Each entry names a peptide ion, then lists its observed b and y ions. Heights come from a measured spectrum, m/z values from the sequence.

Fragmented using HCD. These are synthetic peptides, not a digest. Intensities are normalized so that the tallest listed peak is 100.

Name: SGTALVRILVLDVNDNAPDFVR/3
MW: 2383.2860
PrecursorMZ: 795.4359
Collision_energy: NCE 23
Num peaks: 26
175.119 12 y(1)
430.230 6 b(5)
456.287 12 b(9)²⁺
505.821 31 b(10)²⁺
524.246 12 y(9)²⁺
562.364 12 b(11)²⁺
573.781 12 y(10)²⁺
619.877 38 b(12)²⁺
633.336 100 y(5)
669.411 19 b(13)²⁺
687.836 12 y(12)²⁺
704.373 31 y(6)
737.370 6 y(13)²⁺
798.483 12 b(8)
818.416 31 y(7)
876.486 50 b(17)²⁺
911.567 50 b(9)
933.442 31 y(8)
1010.636 44 b(10)
1047.485 62 y(9)
1123.720 25 b(11)
1146.554 12 y(10)
1238.747 31 b(12)
1261.581 19 y(11)
1337.815 12 b(13)
1374.665 6 y(12)

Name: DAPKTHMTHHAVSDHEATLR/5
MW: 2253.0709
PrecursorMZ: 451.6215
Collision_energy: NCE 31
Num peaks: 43
175.119 26 y(1)
187.071 28 b(2)
195.129 3 y(3)²⁺
284.124 3 b(3)
288.203 11 y(2)
310.154 3 y(8)³⁺
325.666 3 b(6)²⁺
363.698 34 y(6)²⁺
386.182 3 b(10)³⁺
389.251 36 y(3)
409.861 3 b(11)³⁺
412.542 49 y(11)³⁺
421.212 7 y(7)²⁺
458.229 13 y(12)³⁺
460.288 100 y(4)
464.728 34 y(8)²⁺
491.911 10 y(13)³⁺
510.240 26 b(9)²⁺
513.267 30 b(5)
514.262 34 y(9)²⁺
535.591 13 y(14)³⁺
549.781 41 y(10)²⁺
555.923 2 b(15)³⁺
578.769 3 b(10)²⁺
581.278 23 y(15)³⁺
589.330 61 y(5)
614.288 5 b(11)²⁺
614.960 34 y(16)³⁺
618.310 26 y(11)²⁺
650.326 3 b(6)
657.659 13 y(17)³⁺
663.822 3 b(12)²⁺
686.839 7 y(12)²⁺
707.338 3 b(13)²⁺
726.389 11 y(6)
737.363 7 y(13)²⁺
764.852 5 b(14)²⁺
802.884 8 y(14)²⁺
841.416 5 y(7)
871.413 3 y(15)²⁺
928.448 11 y(8)
1027.517 7 y(9)
1098.554 5 y(10)

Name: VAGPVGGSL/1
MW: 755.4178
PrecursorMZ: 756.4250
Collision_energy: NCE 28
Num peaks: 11
228.134 3 b(3)
325.187 25 b(4)
333.177 4 y(4)
424.255 35 b(5)
432.245 2 y(5)
481.277 19 b(6)
529.298 41 y(6)
538.298 16 b(7)
586.320 100 y(7)
625.330 11 b(8)
657.357 13 y(8)

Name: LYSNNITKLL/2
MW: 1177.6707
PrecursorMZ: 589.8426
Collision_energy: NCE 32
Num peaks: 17
132.102 27 y(1)
245.186 46 y(2)
277.155 54 b(2)
364.187 6 b(3)
373.281 42 y(3)
474.329 46 y(4)
524.295 6 b(9)²⁺
587.413 13 y(5)
592.273 20 b(5)
701.456 12 y(6)
705.357 12 b(6)
806.404 9 b(7)
815.499 13 y(7)
902.531 100 y(8)
934.499 36 b(8)
1047.583 13 b(9)
1065.594 32 y(9)

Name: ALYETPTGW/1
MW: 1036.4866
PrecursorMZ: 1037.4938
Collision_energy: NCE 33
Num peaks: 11
185.128 6 b(2)
205.097 13 y(1)
262.119 17 y(2)
348.192 11 b(3)
363.166 15 y(3)
460.219 100 y(4)
477.234 6 b(4)
561.267 20 y(5)
578.282 4 b(5)
675.335 2 b(6)
833.404 2 b(8)

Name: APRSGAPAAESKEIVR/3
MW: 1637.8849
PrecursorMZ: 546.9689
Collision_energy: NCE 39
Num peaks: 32
169.097 10 b(2)
175.119 32 y(1)
270.648 5 b(6)²⁺
274.187 10 y(2)
319.174 44 b(7)²⁺
322.708 4 y(5)²⁺
325.198 4 b(3)
354.693 18 b(8)²⁺
366.224 10 y(6)²⁺
387.271 27 y(3)
390.212 7 b(9)²⁺
430.745 2 y(7)²⁺
454.733 2 b(10)²⁺
466.264 5 y(8)²⁺
469.252 18 b(5)
501.783 2 y(9)²⁺
516.314 64 y(4)
540.289 100 b(6)
550.309 4 y(10)²⁺
626.818 3 b(13)²⁺
637.342 6 b(7)
644.409 25 y(5)
708.379 46 b(8)
731.441 54 y(6)
779.416 24 b(9)
784.431 1 y(15)²⁺
860.484 28 y(7)
908.458 14 b(10)
931.521 25 y(8)
995.490 3 b(11)
1002.558 14 y(9)
1099.611 2 y(10)

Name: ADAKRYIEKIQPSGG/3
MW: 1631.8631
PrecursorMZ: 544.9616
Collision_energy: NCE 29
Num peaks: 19
133.061 42 y(2)
187.071 26 b(2)
220.093 21 y(3)
317.146 95 y(4)
409.730 11 b(7)²⁺
474.251 5 b(8)²⁺
538.298 21 b(9)²⁺
594.840 26 b(10)²⁺
624.341 11 y(11)²⁺
658.870 100 b(11)²⁺
686.383 11 y(7)
688.388 21 y(12)²⁺
707.396 16 b(12)²⁺
723.907 58 y(13)²⁺
750.912 32 b(13)²⁺
779.423 5 b(14)²⁺
781.420 26 y(14)²⁺
815.426 11 y(8)
947.495 5 b(8)

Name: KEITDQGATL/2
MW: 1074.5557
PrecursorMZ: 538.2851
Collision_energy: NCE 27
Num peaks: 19
132.102 43 y(1)
233.150 94 y(2)
258.145 4 b(2)
304.187 2 y(3)
358.185 5 b(6)²⁺
361.208 2 y(4)
371.229 19 b(3)
386.695 10 b(7)²⁺
422.214 9 b(8)²⁺
472.277 8 b(4)
472.738 28 b(9)²⁺
489.267 2 y(5)
587.304 13 b(5)
705.341 3 y(7)
715.362 15 b(6)
772.384 34 b(7)
818.425 2 y(8)
843.421 100 b(8)
944.468 54 b(9)